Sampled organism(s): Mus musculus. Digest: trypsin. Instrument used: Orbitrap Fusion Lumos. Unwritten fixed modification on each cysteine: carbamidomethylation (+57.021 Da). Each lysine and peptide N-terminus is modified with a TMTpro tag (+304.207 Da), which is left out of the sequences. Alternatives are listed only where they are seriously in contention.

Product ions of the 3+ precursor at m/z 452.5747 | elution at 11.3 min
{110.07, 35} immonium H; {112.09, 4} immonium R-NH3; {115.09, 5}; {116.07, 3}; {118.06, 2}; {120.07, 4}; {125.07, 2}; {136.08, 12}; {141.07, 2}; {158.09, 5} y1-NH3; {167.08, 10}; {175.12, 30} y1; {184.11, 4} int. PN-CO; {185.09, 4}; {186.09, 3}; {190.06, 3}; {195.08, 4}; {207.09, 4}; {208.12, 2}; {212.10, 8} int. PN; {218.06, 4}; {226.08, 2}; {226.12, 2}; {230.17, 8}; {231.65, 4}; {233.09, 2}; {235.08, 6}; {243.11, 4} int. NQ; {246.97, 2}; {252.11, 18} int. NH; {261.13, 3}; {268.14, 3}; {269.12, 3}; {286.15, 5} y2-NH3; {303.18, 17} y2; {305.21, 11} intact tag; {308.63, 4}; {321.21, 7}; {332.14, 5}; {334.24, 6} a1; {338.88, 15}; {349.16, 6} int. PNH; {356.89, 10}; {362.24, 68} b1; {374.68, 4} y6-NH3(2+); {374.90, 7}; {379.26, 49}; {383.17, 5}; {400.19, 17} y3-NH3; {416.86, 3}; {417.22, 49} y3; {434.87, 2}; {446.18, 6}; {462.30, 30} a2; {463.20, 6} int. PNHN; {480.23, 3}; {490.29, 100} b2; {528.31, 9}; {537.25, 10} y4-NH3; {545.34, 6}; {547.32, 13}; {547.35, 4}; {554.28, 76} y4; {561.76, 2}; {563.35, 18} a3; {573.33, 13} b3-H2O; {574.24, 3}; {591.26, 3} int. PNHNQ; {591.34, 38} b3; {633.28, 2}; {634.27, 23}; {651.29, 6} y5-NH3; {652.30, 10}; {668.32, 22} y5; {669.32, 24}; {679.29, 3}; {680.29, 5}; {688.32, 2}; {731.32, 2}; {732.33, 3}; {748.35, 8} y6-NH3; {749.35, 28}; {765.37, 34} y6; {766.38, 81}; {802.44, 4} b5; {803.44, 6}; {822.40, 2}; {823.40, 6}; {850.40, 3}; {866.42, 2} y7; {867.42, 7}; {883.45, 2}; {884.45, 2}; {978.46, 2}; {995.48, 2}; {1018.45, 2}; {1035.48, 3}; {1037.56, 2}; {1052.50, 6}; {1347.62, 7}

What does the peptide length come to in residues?
Length: 9 residues.

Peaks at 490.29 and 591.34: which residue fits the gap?
It works out to 101.05, which fits threonine (T) (residue mass 101.05).

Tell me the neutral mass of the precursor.
A neutral mass of 1354.702 Da follows from (m/z − 1.00728) × 3.

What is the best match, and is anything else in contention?
GQTPNHNQR
Estimated probability: 99%